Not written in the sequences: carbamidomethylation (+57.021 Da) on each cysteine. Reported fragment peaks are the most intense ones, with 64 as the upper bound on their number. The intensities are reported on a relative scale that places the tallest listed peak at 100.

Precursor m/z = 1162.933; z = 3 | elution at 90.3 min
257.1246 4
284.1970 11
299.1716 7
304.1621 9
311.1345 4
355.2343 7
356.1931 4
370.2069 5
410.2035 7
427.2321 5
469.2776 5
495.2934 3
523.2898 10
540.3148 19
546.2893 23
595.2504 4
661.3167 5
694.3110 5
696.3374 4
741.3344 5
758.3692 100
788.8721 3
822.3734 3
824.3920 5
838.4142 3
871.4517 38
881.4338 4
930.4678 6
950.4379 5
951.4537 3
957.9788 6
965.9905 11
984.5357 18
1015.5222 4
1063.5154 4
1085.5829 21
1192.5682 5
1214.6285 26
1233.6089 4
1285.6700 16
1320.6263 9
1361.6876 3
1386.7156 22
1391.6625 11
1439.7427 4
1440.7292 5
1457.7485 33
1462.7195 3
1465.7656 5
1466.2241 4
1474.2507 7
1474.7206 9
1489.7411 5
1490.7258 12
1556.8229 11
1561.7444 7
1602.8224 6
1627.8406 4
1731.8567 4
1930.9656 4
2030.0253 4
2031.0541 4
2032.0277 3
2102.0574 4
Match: AVIANAPSSDAHVQQLEQAVATAETLIPDLEER
Match probability: 99%
Molecular formula: C149H244N42O54
Calculated monoisotopic mass: 3485.7638 Da
Intensity explained: 76%
Cleavages seen: 21 of 32
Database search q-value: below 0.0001
Fragment matches: 304.1621 y2, 546.2893 y4, 661.3167 y5, 758.3692 y6, 871.4517 y7, 984.5357 y8, 1085.5829 y9, 1214.6285 y10, 1285.6700 y11, 1386.7156 y12, 1457.7485 y13, 1556.8229 y14, 1627.8406 y15, 1474.2507 y27(2+), 284.1970 b3, 355.2343 b4, 469.2776 b5, 540.3148 b6, 1361.6876 b14, 1489.7411 b15, 1602.8224 b16, 1731.8567 b17, 930.4678 b18(2+), 1930.9656 b19, 965.9905 b19(2+), 2030.0253 b20, 1015.5222 b20(2+), 741.3344 y6-NH3, 1439.7427 y13-H2O, 1440.7292 y13-NH3, 523.2898 b6-NH3, 257.1246 int QQ, 299.1716 int IAN, 356.1931 int VQQ, 370.2069 int QQL, 595.2504 int PSSDAH

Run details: Digested with trypsin. The fragmentation method was HCD.